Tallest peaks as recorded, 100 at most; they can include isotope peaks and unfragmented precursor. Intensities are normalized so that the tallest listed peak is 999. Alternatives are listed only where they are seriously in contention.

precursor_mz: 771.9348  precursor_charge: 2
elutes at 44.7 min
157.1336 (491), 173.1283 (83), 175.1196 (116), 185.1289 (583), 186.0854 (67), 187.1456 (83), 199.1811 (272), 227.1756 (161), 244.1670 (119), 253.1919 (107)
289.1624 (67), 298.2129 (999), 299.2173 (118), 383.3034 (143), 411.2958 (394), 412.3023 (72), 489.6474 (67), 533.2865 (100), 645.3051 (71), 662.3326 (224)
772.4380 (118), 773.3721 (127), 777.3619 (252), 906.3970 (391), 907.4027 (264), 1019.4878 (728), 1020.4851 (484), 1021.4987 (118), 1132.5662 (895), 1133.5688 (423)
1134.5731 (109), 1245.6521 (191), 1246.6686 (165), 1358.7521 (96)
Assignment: AILIIIEDELMNR (99%)
Mods: none
Bonds covered: 10 of 12
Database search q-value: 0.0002
Order taken from the database: A1-I2, L10-M11
Peak assignments:
- a2+, 157.1336
- y1+, 175.1196
- b2+, 185.1289
- int IL-CO, 199.1811
- int IL, 227.1756
- y2+, 289.1624
- b3+, 298.2129
- b3+ isotope, 299.2173
- a4+, 383.3034
- b4+, 411.2958
- b4+ isotope, 412.3023
- y4+, 533.2865
- y5-NH3+, 645.3051
- y5+, 662.3326
- y6+, 777.3619
- y7+, 906.3970
- y7+ isotope, 907.4027
- y8+, 1019.4878
- y8+ isotope, 1020.4851
- y9+, 1132.5662
- y9+ isotope, 1133.5688
- y9+ 2nd isotope, 1134.5731
- y10+, 1245.6521
- y11+, 1358.7521

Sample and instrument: Experimental condition: organism: Plasmodium falciparum; strain: NF54; extract: streptavidin pull-down of biotinylated proteins; method: nanoLC-MS/MS Orbitrap Exploris 480 DDA positive mode. enzyme=trypsin. For these spectra the fragmentation method was HCD.